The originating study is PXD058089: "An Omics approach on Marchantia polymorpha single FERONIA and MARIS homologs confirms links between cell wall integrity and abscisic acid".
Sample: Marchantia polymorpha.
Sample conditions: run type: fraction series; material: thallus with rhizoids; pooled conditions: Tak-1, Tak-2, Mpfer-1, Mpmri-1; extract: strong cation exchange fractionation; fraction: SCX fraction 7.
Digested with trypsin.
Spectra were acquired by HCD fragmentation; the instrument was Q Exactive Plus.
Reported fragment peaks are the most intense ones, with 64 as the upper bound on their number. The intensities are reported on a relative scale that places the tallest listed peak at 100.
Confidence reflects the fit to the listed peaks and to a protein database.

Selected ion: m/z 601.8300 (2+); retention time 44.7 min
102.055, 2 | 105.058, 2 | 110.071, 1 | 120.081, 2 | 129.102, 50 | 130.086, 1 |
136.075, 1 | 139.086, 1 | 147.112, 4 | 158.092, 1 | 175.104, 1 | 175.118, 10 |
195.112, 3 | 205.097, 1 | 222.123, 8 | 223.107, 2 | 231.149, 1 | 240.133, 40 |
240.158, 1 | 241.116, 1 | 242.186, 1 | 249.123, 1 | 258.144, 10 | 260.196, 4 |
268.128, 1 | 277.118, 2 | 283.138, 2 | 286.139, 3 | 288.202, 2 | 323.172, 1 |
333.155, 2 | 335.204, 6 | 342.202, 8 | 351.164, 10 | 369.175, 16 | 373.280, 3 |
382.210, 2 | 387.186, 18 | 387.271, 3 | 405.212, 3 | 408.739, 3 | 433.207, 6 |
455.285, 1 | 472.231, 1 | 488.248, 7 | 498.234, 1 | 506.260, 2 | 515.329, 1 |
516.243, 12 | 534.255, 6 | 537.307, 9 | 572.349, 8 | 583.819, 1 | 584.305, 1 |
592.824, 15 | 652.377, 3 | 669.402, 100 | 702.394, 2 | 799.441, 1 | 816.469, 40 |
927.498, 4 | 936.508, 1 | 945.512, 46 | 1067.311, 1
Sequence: EKEFPGQVLR, probability 0.99
Chemical formula: C54H87N15O16
Monoisotopic mass: 1201.6455 Da
Mass error: -0.1 ppm
Share of listed intensity explained: 73%
Bond coverage: 9 of 9
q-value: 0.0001
Precursor neutral mass: 1201.645 Da
Order taken from the database: none
Peaks accounted for: {"175.118": "y1", "288.202": "y2", "387.271": "y3", "515.329": "y4", "572.349": "y5", "669.402": "y6", "335.204": "y6++", "816.469": "y7", "408.739": "y7++", "945.512": "y8", "537.307": "y9++", "258.144": "b2", "387.186": "b3", "534.255": "b4", "158.092": "y1-NH3", "652.377": "y6-NH3", "799.441": "y7-NH3", "927.498": "y8-H2O", "240.133": "b2-H2O", "241.116": "b2-NH3", "369.175": "b3-H2O", "516.243": "b4-H2O", "506.260": "b9-NH3++", "102.055": "a1", "592.824": "precursor-H2O++", "249.123": "internal-EF-CO", "277.118": "internal-EF", "283.138": "internal-PGQ", "382.210": "internal-PGQV", "405.212": "internal-KEF", "120.081": "imm F"}